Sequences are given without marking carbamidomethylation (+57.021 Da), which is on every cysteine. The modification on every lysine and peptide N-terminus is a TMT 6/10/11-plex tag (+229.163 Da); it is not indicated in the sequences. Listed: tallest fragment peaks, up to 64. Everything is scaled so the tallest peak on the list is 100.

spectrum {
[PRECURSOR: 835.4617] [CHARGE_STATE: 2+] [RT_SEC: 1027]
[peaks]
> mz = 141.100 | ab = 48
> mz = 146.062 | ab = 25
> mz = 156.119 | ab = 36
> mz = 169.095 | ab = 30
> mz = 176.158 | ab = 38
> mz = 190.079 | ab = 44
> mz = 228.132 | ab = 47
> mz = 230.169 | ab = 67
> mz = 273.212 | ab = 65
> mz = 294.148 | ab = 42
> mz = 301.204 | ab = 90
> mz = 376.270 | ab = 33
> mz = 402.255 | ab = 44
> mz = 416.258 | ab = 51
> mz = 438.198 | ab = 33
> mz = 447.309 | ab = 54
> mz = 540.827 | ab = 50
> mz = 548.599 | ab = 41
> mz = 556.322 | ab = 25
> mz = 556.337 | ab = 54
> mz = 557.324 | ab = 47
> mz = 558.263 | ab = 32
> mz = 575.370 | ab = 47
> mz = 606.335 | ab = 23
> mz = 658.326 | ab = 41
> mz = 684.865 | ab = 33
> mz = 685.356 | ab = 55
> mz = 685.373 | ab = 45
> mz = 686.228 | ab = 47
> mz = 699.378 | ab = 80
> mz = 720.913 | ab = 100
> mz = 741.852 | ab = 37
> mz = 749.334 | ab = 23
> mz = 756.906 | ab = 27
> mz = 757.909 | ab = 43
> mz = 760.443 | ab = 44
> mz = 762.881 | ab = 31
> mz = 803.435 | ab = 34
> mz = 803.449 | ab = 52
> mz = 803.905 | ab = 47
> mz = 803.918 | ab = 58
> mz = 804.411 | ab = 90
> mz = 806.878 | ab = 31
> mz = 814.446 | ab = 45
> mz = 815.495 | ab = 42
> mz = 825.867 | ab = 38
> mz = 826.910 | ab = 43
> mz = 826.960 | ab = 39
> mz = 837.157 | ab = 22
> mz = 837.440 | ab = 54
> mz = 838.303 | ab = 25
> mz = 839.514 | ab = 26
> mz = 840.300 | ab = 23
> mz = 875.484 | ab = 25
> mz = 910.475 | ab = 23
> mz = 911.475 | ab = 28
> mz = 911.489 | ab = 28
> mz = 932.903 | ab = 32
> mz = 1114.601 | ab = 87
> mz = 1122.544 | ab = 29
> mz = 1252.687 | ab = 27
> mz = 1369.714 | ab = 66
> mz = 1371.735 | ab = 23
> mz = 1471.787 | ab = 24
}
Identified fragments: 230.169: cleaved tag, 273.212: a_1, 301.204: b_1, 376.270: y_1, 447.309: y_2, 556.322: b_4, 575.370: y_3, 685.373: y_12++, 760.443: y_5, 826.960: parent-NH3++, 875.484: y_6, 910.475: b_8, 1114.601: y_9, 1369.714: y_12
Likeliest peptide: APGTPAADQGQAK
Estimated probability: 99%
Modified residues: only the fixed ones
Chemical formula: C66[13C]8H122N18[15N]2O23
Error: -6.7 ppm
Share of listed intensity explained: 26%
Bonds covered: 7 of 12
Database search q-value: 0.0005
Neutral mass: 1668.909 Da

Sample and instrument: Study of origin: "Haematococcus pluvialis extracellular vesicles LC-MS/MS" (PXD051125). The sample: organism: Haematococcus pluvialis; material: extracellular vesicles from culture medium; treatment: high light (350 µmol/m2/s) and sodium acetate (45 mM) stress; extract: exosome protein extraction kit, tryptic peptides; method: TMT labelling, HPLC fractionation, LC-MS/MS. Protein cleavage by trypsin.